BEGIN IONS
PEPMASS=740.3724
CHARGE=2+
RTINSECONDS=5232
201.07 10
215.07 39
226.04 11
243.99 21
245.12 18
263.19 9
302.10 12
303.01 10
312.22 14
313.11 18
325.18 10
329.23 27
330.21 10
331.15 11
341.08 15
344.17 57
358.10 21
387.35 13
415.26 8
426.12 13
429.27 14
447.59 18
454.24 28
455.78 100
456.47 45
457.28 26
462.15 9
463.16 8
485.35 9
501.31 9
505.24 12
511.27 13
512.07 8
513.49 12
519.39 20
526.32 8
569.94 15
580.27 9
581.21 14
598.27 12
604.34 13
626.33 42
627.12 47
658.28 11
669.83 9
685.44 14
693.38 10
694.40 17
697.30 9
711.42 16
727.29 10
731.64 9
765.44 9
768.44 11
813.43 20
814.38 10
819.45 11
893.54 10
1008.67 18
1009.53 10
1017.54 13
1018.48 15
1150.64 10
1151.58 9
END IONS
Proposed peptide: not identified
Observed mass: 1478.730 Da

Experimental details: The sample was sourced from Arabidopsis thaliana. Proteolysis: trypsin. The spectra come from Orbitrap Fusion, and fragmentation was by HCD. Fragment tolerance: 0.5 m/z.